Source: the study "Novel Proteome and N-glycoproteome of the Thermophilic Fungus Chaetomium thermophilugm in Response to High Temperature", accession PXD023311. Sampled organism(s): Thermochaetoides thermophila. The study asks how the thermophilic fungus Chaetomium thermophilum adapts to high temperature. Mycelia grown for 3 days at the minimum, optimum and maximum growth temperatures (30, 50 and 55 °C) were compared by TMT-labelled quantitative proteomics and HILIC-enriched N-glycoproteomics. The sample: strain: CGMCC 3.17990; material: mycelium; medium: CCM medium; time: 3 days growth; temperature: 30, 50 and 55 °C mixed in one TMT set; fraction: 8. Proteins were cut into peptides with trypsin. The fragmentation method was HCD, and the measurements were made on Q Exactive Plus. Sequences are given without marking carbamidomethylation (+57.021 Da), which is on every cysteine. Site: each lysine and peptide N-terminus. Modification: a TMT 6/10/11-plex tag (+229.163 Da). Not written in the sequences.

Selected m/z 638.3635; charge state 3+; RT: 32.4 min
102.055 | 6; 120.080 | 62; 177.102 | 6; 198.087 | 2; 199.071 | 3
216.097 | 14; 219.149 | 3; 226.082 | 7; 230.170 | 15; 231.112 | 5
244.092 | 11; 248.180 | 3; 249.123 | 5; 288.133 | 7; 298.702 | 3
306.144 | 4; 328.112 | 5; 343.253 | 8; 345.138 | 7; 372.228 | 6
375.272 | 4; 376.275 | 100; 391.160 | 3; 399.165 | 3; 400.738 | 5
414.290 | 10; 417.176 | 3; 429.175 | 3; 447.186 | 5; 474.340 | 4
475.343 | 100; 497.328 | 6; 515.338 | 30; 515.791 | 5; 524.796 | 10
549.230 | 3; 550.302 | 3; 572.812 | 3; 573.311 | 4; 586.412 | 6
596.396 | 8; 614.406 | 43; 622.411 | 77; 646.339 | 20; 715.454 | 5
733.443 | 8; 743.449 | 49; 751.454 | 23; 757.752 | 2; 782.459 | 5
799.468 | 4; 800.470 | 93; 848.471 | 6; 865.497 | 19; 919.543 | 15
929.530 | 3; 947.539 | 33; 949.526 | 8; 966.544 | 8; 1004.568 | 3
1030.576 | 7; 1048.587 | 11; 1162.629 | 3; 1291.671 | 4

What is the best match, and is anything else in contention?
LATVEGFTNEFVK (0.99)

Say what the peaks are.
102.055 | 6 imm(E); 120.080 | 62 imm(F); 177.102 | 6 ?; 198.087 | 2 int. TN-H2O; 199.071 | 3 ?
216.097 | 14 int. TN; 219.149 | 3 ?; 226.082 | 7 int. NE-H2O; 230.170 | 15 whole tag; 231.112 | 5 int. FT-H2O
244.092 | 11 int. NE; 248.180 | 3 ?; 249.123 | 5 int. FT; 288.133 | 7 int. GFT-H2O; 298.702 | 3 ?
306.144 | 4 int. GFT; 328.112 | 5 ?; 343.253 | 8 b1+; 345.138 | 7 int. TNE; 372.228 | 6 ?
375.272 | 4 ?; 376.275 | 100 y1+; 391.160 | 3 int. NEF; 399.165 | 3 ?; 400.738 | 5 ?
414.290 | 10 b2+; 417.176 | 3 ?; 429.175 | 3 ?; 447.186 | 5 ?; 474.340 | 4 ?
475.343 | 100 y2+; 497.328 | 6 b3-H2O+; 515.338 | 30 b3+; 515.791 | 5 ?; 524.796 | 10 ?
549.230 | 3 ?; 550.302 | 3 ?; 572.812 | 3 ?; 573.311 | 4 ?; 586.412 | 6 a4+
596.396 | 8 b4-H2O+; 614.406 | 43 b4+; 622.411 | 77 y3+; 646.339 | 20 ?; 715.454 | 5 a5+
733.443 | 8 y4-H2O+; 743.449 | 49 b5+; 751.454 | 23 y4+; 757.752 | 2 ?; 782.459 | 5 b6-H2O+
799.468 | 4 ?; 800.470 | 93 b6+; 848.471 | 6 y5-NH3+; 865.497 | 19 y5+; 919.543 | 15 a7+
929.530 | 3 b7-H2O+; 947.539 | 33 b7+; 949.526 | 8 y6-NH3+; 966.544 | 8 y6+; 1004.568 | 3 ?
1030.576 | 7 b8-H2O+; 1048.587 | 11 b8+; 1162.629 | 3 b9+; 1291.671 | 4 b10+

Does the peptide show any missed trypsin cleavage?
Missed sites: 0.

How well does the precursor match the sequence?
The computed m/z is 638.3643; the error is therefore -1.3 ppm.

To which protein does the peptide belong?
Protein farnesyltransferase/geranylgeranyltransferase type-1 subunit alpha (CTHT_0065490, G0SG91, Chaetomium thermophilum), residues 253 to 265.